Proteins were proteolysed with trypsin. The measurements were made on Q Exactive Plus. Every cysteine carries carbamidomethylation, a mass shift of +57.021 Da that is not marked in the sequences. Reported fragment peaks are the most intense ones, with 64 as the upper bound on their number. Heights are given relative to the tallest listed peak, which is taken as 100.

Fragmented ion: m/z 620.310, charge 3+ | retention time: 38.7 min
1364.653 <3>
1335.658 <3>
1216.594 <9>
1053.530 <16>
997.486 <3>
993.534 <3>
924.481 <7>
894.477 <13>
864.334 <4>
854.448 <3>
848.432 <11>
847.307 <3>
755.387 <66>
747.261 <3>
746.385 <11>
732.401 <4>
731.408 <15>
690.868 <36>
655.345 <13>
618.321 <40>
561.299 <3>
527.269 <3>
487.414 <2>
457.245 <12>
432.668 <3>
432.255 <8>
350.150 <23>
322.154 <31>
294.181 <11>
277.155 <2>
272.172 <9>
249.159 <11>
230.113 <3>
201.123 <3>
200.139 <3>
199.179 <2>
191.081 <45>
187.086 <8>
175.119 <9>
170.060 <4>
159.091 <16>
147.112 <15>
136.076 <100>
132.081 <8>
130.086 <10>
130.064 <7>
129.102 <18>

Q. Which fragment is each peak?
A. 147.112 (y1 +K); 294.181 (y2 +F); 457.245 (y3 +Y); 997.486 (y8); 655.345 (y11++ +GVR); 690.868 (y12++ +A); 755.387 (y13++ +E); 848.432 (y14++ +W); 350.150 (b2 +YW); 129.102 (y1-H2O); 130.086 (y1-NH3); 277.155 (y2-NH3); 618.321 (y10-NH3++); 746.385 (y13-H2O++); 322.154 (a2); 201.123 (VT internal); 136.076 (Y immonium); 159.091 (W immonium)

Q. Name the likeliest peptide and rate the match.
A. YWEAGVRPQVTDYFK
Match confidence: 0.99

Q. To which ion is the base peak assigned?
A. The peak at m/z 136.076 belongs to Y immonium, i.e. the immonium ion of tyrosine.

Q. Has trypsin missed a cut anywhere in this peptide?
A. None were missed.

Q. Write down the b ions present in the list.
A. b2.